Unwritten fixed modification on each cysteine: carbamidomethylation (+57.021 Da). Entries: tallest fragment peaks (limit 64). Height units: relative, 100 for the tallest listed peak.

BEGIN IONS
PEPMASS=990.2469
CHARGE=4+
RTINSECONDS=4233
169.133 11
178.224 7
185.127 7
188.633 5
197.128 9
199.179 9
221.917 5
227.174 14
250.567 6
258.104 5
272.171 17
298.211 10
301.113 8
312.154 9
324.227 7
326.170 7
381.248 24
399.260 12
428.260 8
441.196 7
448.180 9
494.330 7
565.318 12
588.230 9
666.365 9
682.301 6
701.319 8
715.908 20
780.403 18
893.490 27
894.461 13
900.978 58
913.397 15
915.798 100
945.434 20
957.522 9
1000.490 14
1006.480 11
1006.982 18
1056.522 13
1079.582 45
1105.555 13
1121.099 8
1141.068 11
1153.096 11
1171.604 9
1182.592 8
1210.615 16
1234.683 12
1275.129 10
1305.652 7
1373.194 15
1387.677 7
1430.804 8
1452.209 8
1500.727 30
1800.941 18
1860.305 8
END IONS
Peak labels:
b2: 185.127
b3: 298.211
b4-H2O: 381.248
b4: 399.260
b5-H2O: 494.330
y5: 701.319
y7: 913.397
y27^3: 1000.490
y18^2: 1006.480
y18^2 isotope: 1006.982
y20^2: 1105.555
y21^2: 1141.068
y22-H2O^2: 1182.592
y24^2: 1305.652
Proposed peptides: {"ALLTIGDQFPEYDLTAVVGGDLSKVDAKQPDDYFTR": "90%"}
PTMs: none; Calculated monoisotopic mass: 3956.9684 Da; Backbone bonds with an ion: 10 of 35; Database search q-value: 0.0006; Protein: Alkyl hydroperoxide reductase C (MSMEG_4891, A0R1V9); Residues: 2-37; Measured neutral mass: 3956.958 Da; Order not shown by the fragments: A1-L2, I5-F9, P10-Y12, D13-T15, G19-Q29, P30-D31, D32-R36
Probable second peptide in the scan: ILPVEDM[Oxidation]PFLPDGTPVDIILNTHGVPR (3+, m/z 991.19): b2 227.174, y2 272.171, b3 324.227, y4 428.260, y5 565.318, y6 666.365, y7 780.403, y8 893.490, b10 1171.604, y11 1234.683, y13 1430.804, y17 1800.941

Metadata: The sample was prepared from Mycolicibacterium smegmatis. The sample: material: cells; genotype: CarD-FLAG; treatment: anhydrotetracycline induction; dose: 1 ng/mL anhydrotetracycline; time: exponential phase (6 h); medium: Middlebrook 7H9 with 0.2% glycerol and 0.05% Tween 80; extract: anti-FLAG immunoprecipitation eluate. Proteins were proteolysed with trypsin. Fragmentation by HCD; spectra measured on Orbitrap Fusion Lumos.